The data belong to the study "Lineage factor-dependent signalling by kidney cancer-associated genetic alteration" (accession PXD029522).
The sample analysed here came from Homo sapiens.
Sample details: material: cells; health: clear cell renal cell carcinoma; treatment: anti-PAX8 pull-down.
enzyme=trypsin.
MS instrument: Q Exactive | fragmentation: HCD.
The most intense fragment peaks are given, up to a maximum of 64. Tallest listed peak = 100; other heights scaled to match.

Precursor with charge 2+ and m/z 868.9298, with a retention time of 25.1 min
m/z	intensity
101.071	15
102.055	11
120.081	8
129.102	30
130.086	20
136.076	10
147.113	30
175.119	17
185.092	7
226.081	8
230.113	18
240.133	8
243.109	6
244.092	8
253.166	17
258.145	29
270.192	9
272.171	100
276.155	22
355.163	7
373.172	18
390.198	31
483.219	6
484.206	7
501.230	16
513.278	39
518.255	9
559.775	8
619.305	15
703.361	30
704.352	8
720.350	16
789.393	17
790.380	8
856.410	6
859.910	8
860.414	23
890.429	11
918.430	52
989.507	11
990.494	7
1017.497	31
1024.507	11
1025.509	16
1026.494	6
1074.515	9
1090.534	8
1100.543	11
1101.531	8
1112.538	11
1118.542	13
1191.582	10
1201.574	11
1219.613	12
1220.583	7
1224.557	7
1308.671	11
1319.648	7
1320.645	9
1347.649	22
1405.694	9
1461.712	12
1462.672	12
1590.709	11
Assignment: LRQDFEEVTTQNEK [99%]
Mods: none; Elemental formula: C73H117N21O28; Mass error: +4.2 ppm; Explained intensity: 62%; Backbone bonds with an ion: 10 of 13; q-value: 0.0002; Protein match: E3 ubiquitin-protein ligase BRE1A (RNF20, Q5VTR2); Position in protein: 349-362; Organism: Homo sapiens; Measured neutral mass: 1735.845 Da; Order not shown by the fragments: L1-R2, Q3-D4, F5-E6
Interpreted peaks:
101.071	15	Q immonium
102.055	11	E immonium
120.081	8	F immonium
129.102	30	y1-H2O
130.086	20	y1-NH3
136.076	10	n/a
147.113	30	y1
175.119	17	n/a
185.092	7	n/a
226.081	8	n/a
230.113	18	int. TQ
240.133	8	n/a
243.109	6	int. QN
244.092	8	int. QD
253.166	17	b2-NH3
258.145	29	y2-H2O
270.192	9	b2
272.171	100	n/a
276.155	22	y2
355.163	7	n/a
373.172	18	y3-NH3
390.198	31	y3
483.219	6	n/a
484.206	7	n/a
501.230	16	y4-NH3
513.278	39	b4
518.255	9	y4
559.775	8	b9 2+
619.305	15	y5
703.361	30	n/a
704.352	8	n/a
720.350	16	y6
789.393	17	b6
790.380	8	n/a
856.410	6	n/a
859.910	8	prec-H2O 2+
860.414	23	prec-NH3 2+
890.429	11	a7
918.430	52	b7
989.507	11	a8
990.494	7	n/a
1017.497	31	b8
1024.507	11	n/a
1025.509	16	n/a
1026.494	6	n/a
1074.515	9	n/a
1090.534	8	n/a
1100.543	11	b9-H2O
1101.531	8	b9-NH3
1112.538	11	n/a
1118.542	13	b9
1191.582	10	n/a
1201.574	11	b10-H2O
1219.613	12	n/a
1220.583	7	n/a
1224.557	7	n/a
1308.671	11	n/a
1319.648	7	a11
1320.645	9	a11 13C
1347.649	22	b11
1405.694	9	n/a
1461.712	12	n/a
1462.672	12	n/a
1590.709	11	n/a